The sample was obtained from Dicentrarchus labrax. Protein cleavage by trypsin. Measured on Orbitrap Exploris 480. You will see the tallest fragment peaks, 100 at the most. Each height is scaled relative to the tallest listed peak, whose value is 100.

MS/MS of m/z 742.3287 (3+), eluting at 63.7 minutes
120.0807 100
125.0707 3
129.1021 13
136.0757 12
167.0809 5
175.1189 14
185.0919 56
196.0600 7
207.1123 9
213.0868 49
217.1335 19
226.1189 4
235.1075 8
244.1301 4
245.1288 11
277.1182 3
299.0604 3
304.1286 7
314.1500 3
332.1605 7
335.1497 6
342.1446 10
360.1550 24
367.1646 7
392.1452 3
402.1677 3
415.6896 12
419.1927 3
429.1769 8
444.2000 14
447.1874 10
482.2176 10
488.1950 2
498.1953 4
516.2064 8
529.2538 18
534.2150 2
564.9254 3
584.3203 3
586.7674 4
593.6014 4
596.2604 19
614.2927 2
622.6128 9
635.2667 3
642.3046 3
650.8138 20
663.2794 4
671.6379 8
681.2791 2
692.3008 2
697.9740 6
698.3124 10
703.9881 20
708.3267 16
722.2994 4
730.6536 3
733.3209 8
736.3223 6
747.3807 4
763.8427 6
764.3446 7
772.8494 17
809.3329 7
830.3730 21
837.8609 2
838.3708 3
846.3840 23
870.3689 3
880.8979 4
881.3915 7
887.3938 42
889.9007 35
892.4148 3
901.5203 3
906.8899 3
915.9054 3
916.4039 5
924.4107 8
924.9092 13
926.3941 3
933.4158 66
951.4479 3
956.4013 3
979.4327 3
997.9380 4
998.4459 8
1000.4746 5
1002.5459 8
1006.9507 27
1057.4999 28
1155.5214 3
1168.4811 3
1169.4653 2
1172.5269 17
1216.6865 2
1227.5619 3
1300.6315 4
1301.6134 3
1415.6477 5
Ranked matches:
1. DPFSSFEDKDGLGPHNFC[Carbamidomethyl]R (confidence 0.99)
PTMs: carbamidomethylation on C18
Precursor mass error: -0.0 ppm
Explained intensity: 85%
Bond coverage: 18 of 18
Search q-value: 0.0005
Neutral mass: 2223.964 Da
Marked peaks: {"120.0807": "F immonium", "175.1189": "y1", "185.0919": "a2", "207.1123": "int(FS-CO)", "213.0868": "b2", "217.1335": "int(PF-CO)", "235.1075": "int(FS)", "244.1301": "int(DK)", "245.1288": "int(PF)", "277.1182": "int(FE)", "332.1605": "a3", "335.1497": "y2", "342.1446": "b3-H2O", "360.1550": "b3", "367.1646": "y5++", "392.1452": "int(FED)", "415.6896": "y6++", "419.1927": "a4", "429.1769": "b4-H2O", "444.2000": "y7++", "447.1874": "b4", "482.2176": "y3", "488.1950": "int(EDKD)", "516.2064": "b5-H2O", "529.2538": "y9++", "534.2150": "b5", "586.7674": "y10++", "596.2604": "y4", "622.6128": "y16+++", "642.3046": "y11-NH3++", "650.8138": "y11++", "663.2794": "b6-H2O", "671.6379": "y17+++", "698.3124": "b13++", "703.9881": "y18+++", "708.3267": "y12++", "733.3209": "y5", "736.3223": "prec-H2O+++", "763.8427": "y13-H2O++", "764.3446": "y13-H2O++ iso1", "772.8494": "y13++", "830.3730": "y6", "846.3840": "y14++", "870.3689": "y7-NH3", "880.8979": "y15-H2O++", "881.3915": "y15-NH3++", "887.3938": "y7", "889.9007": "y15++", "924.4107": "y16-H2O++", "924.9092": "y16-NH3++", "933.4158": "y16++", "997.9380": "y17-H2O++", "998.4459": "y17-NH3++", "1000.4746": "y8", "1006.9507": "y17++", "1057.4999": "y9", "1168.4811": "b10", "1172.5269": "y10", "1300.6315": "y11", "1415.6477": "y12"}